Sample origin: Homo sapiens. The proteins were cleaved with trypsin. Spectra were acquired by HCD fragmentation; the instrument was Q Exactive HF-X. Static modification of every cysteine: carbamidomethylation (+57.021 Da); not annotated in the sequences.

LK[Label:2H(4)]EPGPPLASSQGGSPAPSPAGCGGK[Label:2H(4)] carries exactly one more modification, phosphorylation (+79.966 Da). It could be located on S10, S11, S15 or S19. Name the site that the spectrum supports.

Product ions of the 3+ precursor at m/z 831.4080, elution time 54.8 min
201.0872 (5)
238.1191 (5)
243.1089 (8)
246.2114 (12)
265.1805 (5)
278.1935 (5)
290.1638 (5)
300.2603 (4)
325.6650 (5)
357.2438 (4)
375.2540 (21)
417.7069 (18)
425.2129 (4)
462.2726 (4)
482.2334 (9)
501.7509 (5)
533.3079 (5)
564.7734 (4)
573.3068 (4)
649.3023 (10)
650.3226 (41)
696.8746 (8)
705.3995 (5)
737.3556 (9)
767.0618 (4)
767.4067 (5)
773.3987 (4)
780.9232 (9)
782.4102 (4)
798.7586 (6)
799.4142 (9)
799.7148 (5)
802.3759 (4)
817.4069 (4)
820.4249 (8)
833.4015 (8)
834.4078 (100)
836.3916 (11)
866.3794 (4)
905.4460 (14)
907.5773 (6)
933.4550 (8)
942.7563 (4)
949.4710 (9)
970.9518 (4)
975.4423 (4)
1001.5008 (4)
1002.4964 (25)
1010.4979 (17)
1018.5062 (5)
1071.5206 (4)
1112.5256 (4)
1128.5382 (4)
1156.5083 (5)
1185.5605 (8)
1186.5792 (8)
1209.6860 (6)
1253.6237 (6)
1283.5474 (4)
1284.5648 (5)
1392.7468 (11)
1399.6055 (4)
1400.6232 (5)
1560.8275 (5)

The residue carrying it is S15: LK[Label:2H(4)]EPGPPLASSQGGS[Phospho]PAPSPAGCGGK[Label:2H(4)]. S15 accounts for b12 at 1209.6860 and y14 at 1283.5474, which S11 cannot do. The ion evidence from y9++ at 417.7069, y9 at 834.4078 and y11 at 1002.4964 matches a modified S15 and not a modification on S19. S15 accounts for b12 at 1209.6860 and y14 at 1283.5474, which S10 cannot do.

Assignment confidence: secure, 99%
Matched peaks:
- int(QGG), 243.1089
- b2, 246.2114
- y3, 265.1805
- y7++, 325.6650
- b3-H2O, 357.2438
- b3, 375.2540
- y9++, 417.7069
- y4, 425.2129
- int(PGPPL), 462.2726
- y5, 482.2334
- y11++, 501.7509
- int(PGPPLA), 533.3079
- y13-H3PO4++, 564.7734
- y7, 650.3226
- b15-H3PO4++, 696.8746
- y8, 737.3556
- b17-H3PO4++, 780.9232
- y9, 834.4078
- y10, 905.4460
- y21-H3PO4++, 933.4550
- y11, 1002.4964
- y23-H3PO4++, 1010.4979
- y12-H3PO4, 1071.5206
- y13-H3PO4, 1128.5382
- y14-H3PO4, 1185.5605
- b12, 1209.6860
- y14, 1283.5474
- b15-H3PO4, 1392.7468
- b17-H3PO4, 1560.8275